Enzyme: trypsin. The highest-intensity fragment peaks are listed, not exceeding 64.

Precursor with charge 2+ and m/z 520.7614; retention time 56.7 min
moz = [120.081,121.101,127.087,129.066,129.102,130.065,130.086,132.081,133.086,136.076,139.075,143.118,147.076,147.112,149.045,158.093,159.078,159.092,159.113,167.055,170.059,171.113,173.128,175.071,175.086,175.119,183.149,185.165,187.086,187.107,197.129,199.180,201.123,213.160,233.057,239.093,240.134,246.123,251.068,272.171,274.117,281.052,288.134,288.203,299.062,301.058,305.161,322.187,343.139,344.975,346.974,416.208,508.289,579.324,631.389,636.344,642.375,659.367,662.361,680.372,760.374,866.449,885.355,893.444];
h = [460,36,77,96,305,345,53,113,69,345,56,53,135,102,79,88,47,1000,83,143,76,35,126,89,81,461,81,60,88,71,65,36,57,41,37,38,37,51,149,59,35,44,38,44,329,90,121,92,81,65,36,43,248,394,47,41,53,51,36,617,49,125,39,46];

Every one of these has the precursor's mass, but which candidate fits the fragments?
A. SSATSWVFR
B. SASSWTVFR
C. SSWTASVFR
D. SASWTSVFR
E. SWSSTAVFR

The answer is C.

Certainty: 0.99
Peaks accounted for: imm(F) 120.081, a2 147.076, y1-NH3 158.093, internal-AS 159.078, imm(W) 159.092, internal-SV-CO 159.113, b2 175.071, y1 175.119, internal-SV 187.107, internal-SW-CO 246.123, internal-SW 274.117, internal-WT 288.134, y2-NH3 305.161, y2 322.187, b3-H2O 343.139, y4 508.289, y5 579.324, y6-H2O 662.361, y6 680.372, y7 866.449